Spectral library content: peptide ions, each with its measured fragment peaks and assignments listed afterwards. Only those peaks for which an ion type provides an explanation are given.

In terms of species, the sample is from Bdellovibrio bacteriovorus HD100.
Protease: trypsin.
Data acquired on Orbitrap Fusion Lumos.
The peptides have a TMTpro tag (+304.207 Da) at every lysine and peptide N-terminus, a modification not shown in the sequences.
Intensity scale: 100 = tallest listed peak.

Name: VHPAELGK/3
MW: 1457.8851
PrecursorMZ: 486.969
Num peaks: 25
110.071 16 imm(H)
141.102 11 int. PA-CO
169.097 16 int. PA
235.119 4 int. HP
271.174 26 b2^2
298.139 25 int. PAE
305.214 11 whole tag
319.701 12 b3^2
355.219 25 b4^2
376.288 16 a1
404.283 69 b1
411.224 4 int. PAEL
419.740 32 b5^2
451.320 13 y1
459.782 5 y6^2
508.341 67 y2
513.347 22 a2
519.305 4 y7-H2O^2
541.341 100 b2
621.425 31 y3
732.456 5 y4-H2O
750.467 25 y4
821.504 14 y5
838.473 3 b5
918.557 8 y6
Reliability: very strong

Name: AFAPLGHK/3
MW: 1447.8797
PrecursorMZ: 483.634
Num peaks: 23
110.071 19 imm(H)
268.165 3 int. PLG
294.693 26 y2^2
305.214 8 whole tag
323.204 17 y3^2
348.257 5 a1
376.251 18 b1
379.746 5 y4^2
405.224 2 int. PLGH
428.272 12 y5^2
451.320 52 y1
495.326 4 a2
523.320 42 b2
566.362 9 a3
588.379 12 y2
594.357 100 b3
645.400 29 y3
691.410 2 b4
758.485 6 y4
776.500 5 a5
804.492 8 b5
855.535 9 y5
861.514 10 b6
Reliability: very strong

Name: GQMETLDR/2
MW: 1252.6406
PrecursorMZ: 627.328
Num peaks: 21
175.119 100 y1
273.119 18 y2-NH3
290.146 6 y2
362.237 11 b1
386.203 9 y3-NH3
487.253 5 y4-NH3
490.295 28 b2
504.277 51 y4
618.323 10 p-H2O^2
618.816 5 p-NH3^2
621.335 27 b3
633.320 6 y5
722.382 7 a4
750.378 47 b4
764.361 11 y6
823.433 6 a5
833.416 15 b5-H2O
851.425 36 b5
892.418 6 y7
964.510 7 b6
1079.536 39 b7
Reliability: very strong

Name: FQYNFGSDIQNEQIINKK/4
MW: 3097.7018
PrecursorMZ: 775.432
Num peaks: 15
305.214 22 whole tag
451.320 100 y1
452.283 35 b1
499.336 59 y3^2
555.878 84 y4^2
580.340 74 b2
612.419 46 y5^2
676.449 29 y6^2
743.404 46 b3
797.990 37 y8^2
853.509 20 y9-NH3^2
857.446 79 b4
862.020 21 y9^2
1004.515 22 b5
1263.593 47 b8
Reliability: very strong

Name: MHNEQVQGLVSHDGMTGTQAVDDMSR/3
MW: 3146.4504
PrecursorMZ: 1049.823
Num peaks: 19
408.702 43 b4^2
436.254 35 b1
472.731 76 b5^2
508.215 45 y4
522.267 31 b6^2
614.806 100 b8^2
623.245 33 y5
671.349 21 b9^2
671.847 23 b9^2 13C
810.848 22 y15^2
816.396 24 b4
944.452 32 b5
1043.520 23 b6
1079.479 31 y10
1180.522 29 y11
1368.582 54 y13
1483.616 41 y14
1620.684 23 y15
1707.703 28 y16
Reliability: very strong